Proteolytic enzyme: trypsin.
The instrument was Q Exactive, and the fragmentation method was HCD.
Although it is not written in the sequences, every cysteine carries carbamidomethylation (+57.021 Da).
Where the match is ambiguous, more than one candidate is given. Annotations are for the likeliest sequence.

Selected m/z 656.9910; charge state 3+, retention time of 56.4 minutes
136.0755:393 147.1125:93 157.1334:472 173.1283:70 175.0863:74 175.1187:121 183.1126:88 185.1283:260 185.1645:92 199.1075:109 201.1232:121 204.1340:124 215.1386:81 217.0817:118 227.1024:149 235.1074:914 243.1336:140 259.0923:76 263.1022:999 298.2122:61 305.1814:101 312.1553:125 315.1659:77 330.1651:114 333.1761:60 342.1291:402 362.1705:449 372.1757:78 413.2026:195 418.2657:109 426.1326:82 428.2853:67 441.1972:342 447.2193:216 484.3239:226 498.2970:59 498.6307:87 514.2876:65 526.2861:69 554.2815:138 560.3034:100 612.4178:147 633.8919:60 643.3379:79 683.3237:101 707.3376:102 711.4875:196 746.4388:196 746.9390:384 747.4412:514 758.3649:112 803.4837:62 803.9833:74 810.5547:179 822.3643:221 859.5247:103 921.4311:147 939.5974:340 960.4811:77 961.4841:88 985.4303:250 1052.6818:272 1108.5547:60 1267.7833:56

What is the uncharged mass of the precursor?
Mass (neutral) 1967.951 Da, computed as (m/z − 1.00728) × 3.

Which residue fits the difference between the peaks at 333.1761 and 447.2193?
Subtraction gives 114.0432, which matches the residue mass of asparagine (N) (114.0429).

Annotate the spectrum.
147.1125 [y1 +K] | 204.1340 [y2 +G] | 333.1761 [y3 +E] | 447.2193 [y4 +N] | 560.3034 [y5 +I] | 707.3376 [y6 +M(ox)] | 822.3643 [y7 +D] | 985.4303 [y8 +Y] | 185.1283 [b2 +AI] | 298.2122 [b3 +L] | 514.2876 [b5 +SE] | 315.1659 [y3-H2O] | 643.3379 [y6-CH4SO] | 758.3649 [y7-CH4SO] | 921.4311 [y8-CH4SO] | 157.1334 [a2] | 312.1553 [int LSE-H2O] | 330.1651 [int LSE] | 372.1757 [int ELE] | 426.1326 [int YDM(ox)] | 136.0755 [imm Y]

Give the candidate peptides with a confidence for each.
AILSELEEVYDM(ox)INEGK
How sure: 0.99

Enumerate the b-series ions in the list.
b2, b3 and b5.

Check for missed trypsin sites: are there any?
The peptide contains none.

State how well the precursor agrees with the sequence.
Theory gives m/z 656.9872; the error is then +5.8 ppm.